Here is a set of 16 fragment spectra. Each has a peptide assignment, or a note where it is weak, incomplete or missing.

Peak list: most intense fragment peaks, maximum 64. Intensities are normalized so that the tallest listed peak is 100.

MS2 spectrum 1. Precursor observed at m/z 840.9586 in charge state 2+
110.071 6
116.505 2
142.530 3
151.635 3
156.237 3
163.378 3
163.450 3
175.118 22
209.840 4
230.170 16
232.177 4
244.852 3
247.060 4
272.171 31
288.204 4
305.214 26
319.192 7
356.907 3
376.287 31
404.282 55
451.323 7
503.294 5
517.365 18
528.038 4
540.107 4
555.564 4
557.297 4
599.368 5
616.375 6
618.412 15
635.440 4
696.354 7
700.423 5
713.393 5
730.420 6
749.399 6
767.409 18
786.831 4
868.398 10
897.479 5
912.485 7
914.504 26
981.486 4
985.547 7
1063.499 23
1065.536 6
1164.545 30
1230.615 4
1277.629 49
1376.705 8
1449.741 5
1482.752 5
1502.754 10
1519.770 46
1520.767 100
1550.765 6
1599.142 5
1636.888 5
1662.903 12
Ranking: {"[+304.2071]-VLTC[+45.9877]PSNLGTGLR": "90%"}
Fragment assignments: 175.118 = y1+, 288.204 = y2+, 305.214 = intact tag, 376.287 = a1+, 404.282 = b1+, 503.294 = y5+, 517.365 = b2+, 616.375 = y6+, 618.412 = b3+, 713.393 = y7-NH3+, 730.420 = y7+, 749.399 = b4-H2O+, 767.409 = b4+, 897.479 = y9-NH3+, 914.504 = y9+, 1063.499 = y10+, 1065.536 = b7+, 1164.545 = y11+, 1277.629 = y12+

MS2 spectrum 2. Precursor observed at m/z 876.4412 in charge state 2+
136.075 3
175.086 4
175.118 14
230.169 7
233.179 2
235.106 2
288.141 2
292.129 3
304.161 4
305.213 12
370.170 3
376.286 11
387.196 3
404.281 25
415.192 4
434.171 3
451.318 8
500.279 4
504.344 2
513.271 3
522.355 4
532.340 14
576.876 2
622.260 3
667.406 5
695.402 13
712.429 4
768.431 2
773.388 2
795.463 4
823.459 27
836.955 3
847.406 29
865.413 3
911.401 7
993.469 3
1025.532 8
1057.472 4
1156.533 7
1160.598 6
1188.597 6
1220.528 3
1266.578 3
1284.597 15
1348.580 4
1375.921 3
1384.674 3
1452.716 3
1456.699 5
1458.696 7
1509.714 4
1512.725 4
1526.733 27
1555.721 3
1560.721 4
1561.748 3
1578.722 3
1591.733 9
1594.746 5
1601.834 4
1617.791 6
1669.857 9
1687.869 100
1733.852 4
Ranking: {"[+304.2071]-VQYQW[+15.9949]YLM[+15.9949]ER": "90%"}
Modifications: a TMTpro tag on the N-terminus, oxidation on W5 and oxidation on M8 | Molecular formula: C74[13C]7H119N17[15N]2O22S | Calculated mass: 1750.8673 Da | Explained intensity: 43%
Fragment assignments: 136.075 = imm Y, 175.118 = y1+, 304.161 = y2+, 305.213 = intact tag, 376.286 = a1+, 387.196 = y3-CH4SO+, 404.281 = b1+, 434.171 = y3-NH3+, 500.279 = y4-CH4SO+, 504.344 = a2+, 532.340 = b2+, 622.260 = int QYQW[+15.9949], 667.406 = a3+, 695.402 = b3+, 795.463 = a4+, 823.459 = b4+, 865.413 = y6-CH4SO+, 911.401 = y6-H2O+, 993.469 = y7-CH4SO+, 1025.532 = b5+, 1057.472 = y7+, 1156.533 = y8-CH4SO+, 1160.598 = a6+, 1188.597 = b6+, 1220.528 = y8+, 1284.597 = y9-CH4SO+, 1348.580 = y9+, 1560.721 = b9-NH3+

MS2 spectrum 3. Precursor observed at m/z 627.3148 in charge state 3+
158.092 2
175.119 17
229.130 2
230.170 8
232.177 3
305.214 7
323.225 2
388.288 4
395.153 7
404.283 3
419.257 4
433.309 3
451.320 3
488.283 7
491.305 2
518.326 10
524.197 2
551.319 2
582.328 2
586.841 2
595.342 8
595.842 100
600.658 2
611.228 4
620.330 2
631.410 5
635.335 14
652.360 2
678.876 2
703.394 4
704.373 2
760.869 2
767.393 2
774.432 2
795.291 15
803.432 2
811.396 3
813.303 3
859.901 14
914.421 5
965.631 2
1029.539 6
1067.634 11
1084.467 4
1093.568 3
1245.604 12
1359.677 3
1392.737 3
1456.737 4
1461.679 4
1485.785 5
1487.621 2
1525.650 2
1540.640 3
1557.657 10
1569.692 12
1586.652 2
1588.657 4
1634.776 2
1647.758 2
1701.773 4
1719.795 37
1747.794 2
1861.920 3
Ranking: {"[+304.2071]-NTDK[+304.2071]W[+15.9949]SEC[+45.9877]AR": "40%"}
Fragment assignments: 158.092 = y1-NH3+, 175.119 = y1+, 229.130 = y2-NH3+, 305.214 = intact tag, 395.153 = y3+, 419.257 = b1+, 524.197 = y4+, 611.228 = y5+, 635.335 = b3+, 678.876 = b6++, 795.291 = y6-H2O+, 813.303 = y6+, 1067.634 = b4+, 1245.604 = y7+, 1461.679 = y9+, 1485.785 = b7+, 1634.776 = b8+

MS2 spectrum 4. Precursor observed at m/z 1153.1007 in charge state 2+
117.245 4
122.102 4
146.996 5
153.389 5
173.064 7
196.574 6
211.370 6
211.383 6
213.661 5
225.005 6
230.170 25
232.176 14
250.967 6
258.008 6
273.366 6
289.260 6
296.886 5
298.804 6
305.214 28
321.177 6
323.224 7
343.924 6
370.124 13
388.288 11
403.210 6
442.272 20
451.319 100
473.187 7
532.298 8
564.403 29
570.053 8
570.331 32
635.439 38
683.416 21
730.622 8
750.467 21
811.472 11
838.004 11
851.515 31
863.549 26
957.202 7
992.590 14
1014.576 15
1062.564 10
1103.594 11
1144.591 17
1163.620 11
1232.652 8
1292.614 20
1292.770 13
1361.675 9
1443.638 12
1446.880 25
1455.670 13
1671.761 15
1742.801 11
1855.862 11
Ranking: {"[+304.2071]-HQIQSYTC[+45.9877]EIDALK[+304.2071] at M+2": "65%", "[+304.2071]-HQIQ[+0.9840]SYTC[+45.9877]EIDALK[+304.2071] at M+1": "20%"}
The extra dalton could be deamidation or an isotope peak.
Fragment assignments under the best match: 305.214 = intact tag, 442.272 = b1+, 451.319 = y1+, 564.403 = y2+, 570.331 = b2+, 635.439 = y3+, 683.416 = b3+, 750.467 = y4+, 811.472 = b4+, 863.549 = y5+, 992.590 = y6+

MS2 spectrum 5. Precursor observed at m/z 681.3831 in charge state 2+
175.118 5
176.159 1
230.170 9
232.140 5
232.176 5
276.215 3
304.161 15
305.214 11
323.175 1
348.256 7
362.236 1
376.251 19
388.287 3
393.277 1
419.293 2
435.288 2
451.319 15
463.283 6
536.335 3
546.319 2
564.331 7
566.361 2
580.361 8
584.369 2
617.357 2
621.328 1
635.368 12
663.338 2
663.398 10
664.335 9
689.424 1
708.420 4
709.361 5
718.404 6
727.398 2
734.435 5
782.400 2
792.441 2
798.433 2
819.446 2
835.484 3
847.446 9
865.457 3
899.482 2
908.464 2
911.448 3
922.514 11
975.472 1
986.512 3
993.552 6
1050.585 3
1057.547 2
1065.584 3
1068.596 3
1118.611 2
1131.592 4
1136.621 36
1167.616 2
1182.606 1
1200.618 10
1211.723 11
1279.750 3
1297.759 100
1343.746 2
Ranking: not identified

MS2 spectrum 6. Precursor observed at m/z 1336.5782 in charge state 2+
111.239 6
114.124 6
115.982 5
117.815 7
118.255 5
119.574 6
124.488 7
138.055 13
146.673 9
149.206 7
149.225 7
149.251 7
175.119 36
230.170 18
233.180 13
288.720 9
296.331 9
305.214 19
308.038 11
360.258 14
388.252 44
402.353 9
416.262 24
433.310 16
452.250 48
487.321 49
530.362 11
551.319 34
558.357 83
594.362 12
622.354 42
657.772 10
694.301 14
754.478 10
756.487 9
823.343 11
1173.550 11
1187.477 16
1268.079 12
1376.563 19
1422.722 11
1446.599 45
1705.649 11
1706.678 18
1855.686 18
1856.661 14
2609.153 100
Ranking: {"[+304.2071]-M[+15.9949]VAPVC[+45.9877]GSDASTYSNEC[+45.9877]ELQR": "90%"}
Fragment assignments: 175.119 = y1+, 305.214 = intact tag, 416.262 = y3+, 452.250 = b1+, 487.321 = b2-CH4SO+, 551.319 = b2+, 558.357 = b3-CH4SO+, 594.362 = a3+, 622.354 = b3+, 694.301 = y5+, 754.478 = b5-CH4SO+, 823.343 = y6+, 1187.477 = y9+, 1446.599 = y12+

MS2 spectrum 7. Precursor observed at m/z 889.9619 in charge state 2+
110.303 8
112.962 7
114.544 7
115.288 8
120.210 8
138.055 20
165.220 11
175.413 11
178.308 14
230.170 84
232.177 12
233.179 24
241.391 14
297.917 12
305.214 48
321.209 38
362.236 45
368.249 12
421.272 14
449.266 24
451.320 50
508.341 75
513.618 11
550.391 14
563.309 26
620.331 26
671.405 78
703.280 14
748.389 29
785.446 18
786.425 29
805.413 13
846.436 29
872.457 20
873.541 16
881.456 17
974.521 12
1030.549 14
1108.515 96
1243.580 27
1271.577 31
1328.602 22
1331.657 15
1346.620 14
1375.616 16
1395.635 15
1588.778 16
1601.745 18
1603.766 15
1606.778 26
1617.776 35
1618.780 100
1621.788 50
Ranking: {"[+304.2071]-GSGGGQGSTN[+0.9840]YGK[+304.2071]": "95%"}
Modifications: a TMTpro tag on the N-terminus, deamidation on N10 and a TMTpro tag on K13 | Molecular formula: C62[13C]14H121N17[15N]4O27 | Calculated mass: 1777.9092 Da | Explained intensity: 47%
Fragment assignments: 305.214 = intact tag, 362.236 = b1+, 421.272 = a2+, 449.266 = b2+, 451.320 = y1+, 508.341 = y2+, 563.309 = b4+, 620.331 = b5+, 671.405 = y3+, 748.389 = b6+, 786.425 = y4+, 805.413 = b7+, 881.456 = parent-NH3++, 974.521 = y6+, 1108.515 = b10+, 1243.580 = a11+, 1271.577 = b11+, 1328.602 = b12+

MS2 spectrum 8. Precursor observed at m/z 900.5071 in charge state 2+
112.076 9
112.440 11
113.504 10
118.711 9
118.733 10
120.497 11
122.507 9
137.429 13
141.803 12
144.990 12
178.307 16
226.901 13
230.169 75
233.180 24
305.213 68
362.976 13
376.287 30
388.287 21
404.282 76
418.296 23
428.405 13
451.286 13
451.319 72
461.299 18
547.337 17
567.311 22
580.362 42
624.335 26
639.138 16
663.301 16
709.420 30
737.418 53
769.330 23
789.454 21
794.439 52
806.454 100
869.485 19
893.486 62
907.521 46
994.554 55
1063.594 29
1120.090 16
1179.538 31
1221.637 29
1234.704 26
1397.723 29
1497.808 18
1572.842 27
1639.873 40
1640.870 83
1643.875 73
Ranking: {"[+304.2071]-VM[+31.9898]GLGLSPEEK[+304.2071]": "90%"}
Modifications: a TMTpro tag on the N-terminus, dioxidation on M2 and a TMTpro tag on K11 | Molecular formula: C66[13C]14H136N14[15N]4O25S | Calculated mass: 1798.9996 Da | Explained intensity: 48%
Fragment assignments: 305.213 = intact tag, 376.287 = a1+, 404.282 = b1+, 451.319 = y1+, 567.311 = b2+, 580.362 = y2+, 624.335 = b3+, 709.420 = a4+, 737.418 = b4+, 794.439 = b5+, 806.454 = y4+, 893.486 = y5+, 907.521 = b6+, 994.554 = b7+, 1063.594 = y7+

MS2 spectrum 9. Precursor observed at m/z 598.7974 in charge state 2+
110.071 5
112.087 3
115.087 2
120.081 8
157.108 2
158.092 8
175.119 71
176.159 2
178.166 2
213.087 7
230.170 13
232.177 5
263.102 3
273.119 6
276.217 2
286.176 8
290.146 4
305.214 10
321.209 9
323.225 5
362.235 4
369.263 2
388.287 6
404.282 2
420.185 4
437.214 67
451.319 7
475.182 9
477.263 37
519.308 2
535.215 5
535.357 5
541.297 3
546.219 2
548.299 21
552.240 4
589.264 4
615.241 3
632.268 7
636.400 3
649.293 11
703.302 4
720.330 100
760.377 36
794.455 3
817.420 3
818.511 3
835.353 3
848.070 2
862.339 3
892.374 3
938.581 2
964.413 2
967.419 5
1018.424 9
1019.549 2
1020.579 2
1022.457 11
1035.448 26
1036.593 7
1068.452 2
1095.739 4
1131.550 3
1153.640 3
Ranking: {"[+304.2071]-GDAPDFDR": "99%"}
Modifications: a TMTpro tag on the N-terminus | Molecular formula: C45[13C]7H78N12[15N]2O18 | Calculated mass: 1195.5794 Da | Explained intensity: 70%
Fragment assignments: 112.087 = imm R-NH3, 120.081 = imm F, 157.108 = y1-H2O+, 158.092 = y1-NH3+, 175.119 = y1+, 213.087 = int PD, 263.102 = int DF, 273.119 = y2-NH3+, 290.146 = y2+, 305.214 = intact tag, 362.235 = b1+, 420.185 = y3-NH3+, 437.214 = y3+, 475.182 = int PDFD, 477.263 = b2+, 535.215 = y4-NH3+, 548.299 = b3+, 552.240 = y4+, 632.268 = y5-NH3+, 649.293 = y5+, 703.302 = y6-NH3+, 720.330 = y6+, 760.377 = b5+, 835.353 = y7+

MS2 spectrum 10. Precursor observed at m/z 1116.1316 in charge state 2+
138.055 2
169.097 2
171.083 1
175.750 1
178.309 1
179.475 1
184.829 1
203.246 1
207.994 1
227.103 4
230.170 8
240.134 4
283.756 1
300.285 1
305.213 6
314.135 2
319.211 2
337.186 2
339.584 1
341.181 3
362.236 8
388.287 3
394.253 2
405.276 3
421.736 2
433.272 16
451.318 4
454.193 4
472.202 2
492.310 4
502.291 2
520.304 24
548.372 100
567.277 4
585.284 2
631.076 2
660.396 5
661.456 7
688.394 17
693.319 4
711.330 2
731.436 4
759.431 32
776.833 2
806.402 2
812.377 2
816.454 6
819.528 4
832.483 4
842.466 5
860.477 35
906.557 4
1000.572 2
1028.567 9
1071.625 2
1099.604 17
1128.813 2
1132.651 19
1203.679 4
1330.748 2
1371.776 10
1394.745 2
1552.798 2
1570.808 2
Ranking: {"[+304.2071]-GASPAATPAAPESGTIPK[+304.2071]": "99%"}
Modifications: a TMTpro tag on the N-terminus and a TMTpro tag on K18 | Molecular formula: C86[13C]14H165N21[15N]4O31 | Calculated mass: 2230.2454 Da | Explained intensity: 85%
Fragment assignments: 169.097 = int PA, 227.103 = int PE, 240.134 = int PAA, 305.213 = intact tag, 314.135 = int PES, 337.186 = int PAAP, 341.181 = int PAAT, 362.236 = b1+, 405.276 = a2+, 433.272 = b2+, 451.318 = y1+, 472.202 = int PESGT, 492.310 = a3+, 502.291 = b3-H2O+, 520.304 = b3+, 548.372 = y2+, 585.284 = int PESGTI, 660.396 = a5+, 661.456 = y3+, 688.394 = b5+, 731.436 = a6+, 759.431 = b6+, 819.528 = y5+, 832.483 = a7+, 842.466 = b7-H2O+, 860.477 = b7+, 906.557 = y6+, 1000.572 = a9+, 1028.567 = b9+, 1099.604 = b10+, 1132.651 = y8+, 1203.679 = y9+, 1371.776 = y11+, 1552.798 = b15-H2O+, 1570.808 = b15+

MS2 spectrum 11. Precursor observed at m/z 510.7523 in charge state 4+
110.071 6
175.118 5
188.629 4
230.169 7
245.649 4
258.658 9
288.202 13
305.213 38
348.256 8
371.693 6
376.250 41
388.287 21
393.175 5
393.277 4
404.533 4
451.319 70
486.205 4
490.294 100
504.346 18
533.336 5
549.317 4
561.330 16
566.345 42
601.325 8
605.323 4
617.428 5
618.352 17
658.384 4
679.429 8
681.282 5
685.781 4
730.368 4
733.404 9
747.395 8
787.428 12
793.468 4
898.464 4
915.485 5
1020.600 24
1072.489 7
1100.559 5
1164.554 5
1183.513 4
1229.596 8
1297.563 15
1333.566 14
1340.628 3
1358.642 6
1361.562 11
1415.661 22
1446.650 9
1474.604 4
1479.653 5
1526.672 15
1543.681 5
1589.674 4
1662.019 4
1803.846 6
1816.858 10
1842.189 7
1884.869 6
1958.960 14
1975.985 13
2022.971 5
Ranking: {"[+304.2071]-ANAGEESVM[+15.9949]NLDK[+304.2071] plus a calcium ion in place of two protons (+37.947 Da), site not determined": "90%"}
Fragment assignments: 305.213 = intact tag, 348.256 = a1+, 376.250 = b1+, 451.319 = y1+, 490.294 = b2+, 533.336 = a3+, 549.317 = y2-NH3+, 561.330 = b3+, 566.345 = y2+, 601.325 = b4-NH3+, 618.352 = b4+, 679.429 = y3+, 730.368 = b5-NH3+, 747.395 = b5+, 793.468 = y4+, 1183.513 = b9-CH4SO+, 1229.596 = y8-CH4SO+, 1297.563 = b10-CH4SO+, 1333.566 = a10+, 1358.642 = y9-CH4SO+, 1361.562 = b10+, 1415.661 = y10-CH4SO+, 1479.653 = y10+, 1589.674 = b12+

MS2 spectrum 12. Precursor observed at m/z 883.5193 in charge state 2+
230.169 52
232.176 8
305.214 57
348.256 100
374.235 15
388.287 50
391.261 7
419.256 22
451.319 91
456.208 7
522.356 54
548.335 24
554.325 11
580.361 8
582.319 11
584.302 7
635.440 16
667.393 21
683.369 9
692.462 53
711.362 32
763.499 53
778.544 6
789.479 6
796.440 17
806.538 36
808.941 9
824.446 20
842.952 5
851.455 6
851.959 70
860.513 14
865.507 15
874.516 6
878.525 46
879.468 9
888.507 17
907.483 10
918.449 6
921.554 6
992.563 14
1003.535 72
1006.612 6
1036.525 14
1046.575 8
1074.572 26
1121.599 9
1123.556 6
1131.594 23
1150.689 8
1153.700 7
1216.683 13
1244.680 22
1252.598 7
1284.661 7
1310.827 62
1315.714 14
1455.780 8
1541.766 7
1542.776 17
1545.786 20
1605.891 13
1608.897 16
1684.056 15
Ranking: {"[+304.2071]-C[+47.9847]K[+304.2071]DAGLAK[+304.2071]": "40%"}
Fragment assignments: 305.214 = intact tag, 451.319 = y1+, 456.208 = b1+, 522.356 = y2+, 548.335 = int K[+304.2071]D, 635.440 = y3+, 692.462 = y4+, 763.499 = y5+, 860.513 = a2+, 874.516 = parent-H2O++, 878.525 = y6+, 888.507 = b2+, 1003.535 = b3+, 1046.575 = a4+, 1074.572 = b4+, 1131.594 = b5+, 1216.683 = a6+, 1244.680 = b6+, 1310.827 = y7+, 1315.714 = b7+

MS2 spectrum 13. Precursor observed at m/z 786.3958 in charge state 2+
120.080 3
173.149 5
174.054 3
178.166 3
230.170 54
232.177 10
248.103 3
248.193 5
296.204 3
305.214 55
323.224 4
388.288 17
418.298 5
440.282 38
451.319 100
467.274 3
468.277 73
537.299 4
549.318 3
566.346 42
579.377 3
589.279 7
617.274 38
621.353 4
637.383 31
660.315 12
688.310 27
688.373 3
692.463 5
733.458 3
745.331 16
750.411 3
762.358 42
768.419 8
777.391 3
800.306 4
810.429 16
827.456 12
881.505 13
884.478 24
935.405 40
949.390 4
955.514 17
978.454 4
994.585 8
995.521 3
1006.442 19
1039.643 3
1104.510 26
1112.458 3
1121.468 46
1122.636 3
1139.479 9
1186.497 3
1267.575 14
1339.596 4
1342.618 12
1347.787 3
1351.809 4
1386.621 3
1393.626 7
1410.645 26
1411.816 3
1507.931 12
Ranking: {"[+304.2071]-YC[+45.9877]AGW[+3.9949]ADK[+304.2071]": "40%"}
Fragment assignments: 248.103 = int GW[+3.9949], 305.214 = intact tag, 440.282 = a1+, 451.319 = y1+, 468.277 = b1+, 549.318 = y2-NH3+, 566.346 = y2+, 589.279 = a2+, 617.274 = b2+, 637.383 = y3+, 660.315 = a3+, 688.310 = b3+, 745.331 = b4+, 777.391 = parent-H2O++, 810.429 = y4-NH3+, 827.456 = y4+, 884.478 = y5+, 935.405 = b5+, 955.514 = y6+, 978.454 = a6+, 1006.442 = b6+, 1104.510 = y7+, 1121.468 = b7+

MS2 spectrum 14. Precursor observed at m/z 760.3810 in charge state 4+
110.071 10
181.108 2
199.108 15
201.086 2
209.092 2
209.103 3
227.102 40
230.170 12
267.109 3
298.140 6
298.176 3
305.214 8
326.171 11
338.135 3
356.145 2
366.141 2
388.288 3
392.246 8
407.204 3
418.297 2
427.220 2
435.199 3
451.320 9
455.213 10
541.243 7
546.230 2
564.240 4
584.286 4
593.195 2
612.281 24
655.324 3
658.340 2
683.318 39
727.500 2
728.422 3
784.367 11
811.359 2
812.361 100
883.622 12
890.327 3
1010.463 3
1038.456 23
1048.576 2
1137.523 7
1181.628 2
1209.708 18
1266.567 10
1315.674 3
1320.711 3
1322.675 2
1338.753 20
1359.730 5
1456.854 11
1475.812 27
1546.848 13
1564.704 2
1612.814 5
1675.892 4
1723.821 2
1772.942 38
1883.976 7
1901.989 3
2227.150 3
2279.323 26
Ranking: {"[+304.2071]-SC[+45.9877]AAEPEVEPEAHEGD[-18.0106]GDK[+304.2071]K[+304.2071]": "20%", "[+304.2071]-SC[+45.9877]AAEPEVEPEAHEGDGD[-18.0106]K[+304.2071]K[+304.2071]": "20%"}
The fragments leave the site open.
Fragment assignments under the best match: 110.071 = imm H, 181.108 = int AH-CO, 199.108 = int EP-CO, 201.086 = int AE, 209.092 = int EP-H2O, 209.103 = int AH, 227.102 = int EP, 267.109 = int HE, 298.140 = int AEP, 305.214 = intact tag, 326.171 = int PEV, 338.135 = int EPE-H2O, 356.145 = int EPE, 392.246 = b1+, 435.199 = int PEAH, 451.320 = y1+, 455.213 = int EPEV, 541.243 = b2+, 564.240 = int PEAHE, 584.286 = a3+, 612.281 = b3+, 655.324 = a4+, 683.318 = b4+, 784.367 = a5+, 812.361 = b5+, 883.622 = y2+, 1010.463 = a7+, 1038.456 = b7+, 1137.523 = b8+, 1209.708 = y6+, 1266.567 = b9+, 1338.753 = y7+, 1475.812 = y8+, 1546.848 = y9+, 1675.892 = y10+, 1772.942 = y11+, 1883.976 = y12-H2O+, 1901.989 = y12+, 2227.150 = y15+

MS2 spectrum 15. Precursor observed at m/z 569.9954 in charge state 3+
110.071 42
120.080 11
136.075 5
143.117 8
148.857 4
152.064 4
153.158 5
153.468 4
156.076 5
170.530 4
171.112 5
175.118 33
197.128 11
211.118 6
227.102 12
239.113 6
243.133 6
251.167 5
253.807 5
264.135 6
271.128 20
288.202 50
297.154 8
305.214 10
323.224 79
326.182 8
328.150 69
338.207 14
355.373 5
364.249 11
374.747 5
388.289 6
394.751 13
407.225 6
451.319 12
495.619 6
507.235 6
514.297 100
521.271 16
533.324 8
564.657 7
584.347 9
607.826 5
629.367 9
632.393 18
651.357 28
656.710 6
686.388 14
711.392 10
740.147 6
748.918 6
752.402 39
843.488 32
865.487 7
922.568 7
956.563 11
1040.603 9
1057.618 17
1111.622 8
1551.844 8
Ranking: {"[+304.2071]-QLLN[-17.0265]SITHPEIR": "50%", "[+304.2071]-Q[-17.0265]LLNSITHPEIR": "20%"}
The fragments leave the site open.
Fragment assignments under the best match: 110.071 = imm H, 175.118 = y1+, 211.118 = int TH-CO, 227.102 = int PE, 239.113 = int TH, 243.133 = int EI, 288.202 = y2+, 305.214 = intact tag, 326.182 = y5++, 514.297 = y4+, 651.357 = y5+, 752.402 = y6+, 843.488 = b5+, 865.487 = y7+, 956.563 = b6+, 1057.618 = b7+

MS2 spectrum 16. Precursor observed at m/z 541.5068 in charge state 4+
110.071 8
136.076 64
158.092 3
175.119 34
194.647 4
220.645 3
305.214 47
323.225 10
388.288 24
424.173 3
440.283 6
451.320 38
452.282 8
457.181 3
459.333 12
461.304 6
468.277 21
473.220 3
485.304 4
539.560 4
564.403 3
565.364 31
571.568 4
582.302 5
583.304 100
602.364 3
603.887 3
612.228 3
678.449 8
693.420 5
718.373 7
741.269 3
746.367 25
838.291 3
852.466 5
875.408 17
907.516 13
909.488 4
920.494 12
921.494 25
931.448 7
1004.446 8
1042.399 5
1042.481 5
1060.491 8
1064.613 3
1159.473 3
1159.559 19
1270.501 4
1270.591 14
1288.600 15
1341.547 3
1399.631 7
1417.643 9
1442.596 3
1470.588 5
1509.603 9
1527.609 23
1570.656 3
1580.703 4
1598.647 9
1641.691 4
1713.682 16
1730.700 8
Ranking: {"[+304.2071]-YDYEEVEAEGANK[+304.2071] and a calcium ion in place of two protons (+37.947 Da), position not fixed by the fragments": "90%"}
Fragment assignments: 136.076 = imm Y, 305.214 = intact tag, 440.283 = a1+, 451.320 = y1+, 468.277 = b1+, 565.364 = y2+, 583.304 = b2+, 693.420 = y4+, 718.373 = a3+, 746.367 = b3+, 875.408 = b4+, 1004.446 = b5+, 1042.481 = y7-H2O+, 1060.491 = y7+, 1159.559 = y8+, 1270.501 = b7+, 1270.591 = y9-H2O+, 1288.600 = y9+, 1341.547 = b8+, 1399.631 = y10-H2O+, 1417.643 = y10+, 1442.596 = a9+, 1470.588 = b9+, 1509.603 = b10-H2O+, 1527.609 = b10+, 1570.656 = a11+, 1580.703 = y11+, 1598.647 = b11+

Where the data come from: Species sampled: Mus musculus. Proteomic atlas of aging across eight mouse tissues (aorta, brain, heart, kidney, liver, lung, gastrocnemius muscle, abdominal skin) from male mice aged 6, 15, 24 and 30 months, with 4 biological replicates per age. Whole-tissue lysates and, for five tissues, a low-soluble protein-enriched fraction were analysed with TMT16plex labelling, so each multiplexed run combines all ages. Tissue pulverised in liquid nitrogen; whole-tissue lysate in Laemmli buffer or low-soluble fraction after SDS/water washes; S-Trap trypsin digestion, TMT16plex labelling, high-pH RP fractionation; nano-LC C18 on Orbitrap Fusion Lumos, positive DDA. The enzyme used for digestion was trypsin. Spectra from Orbitrap Fusion Lumos.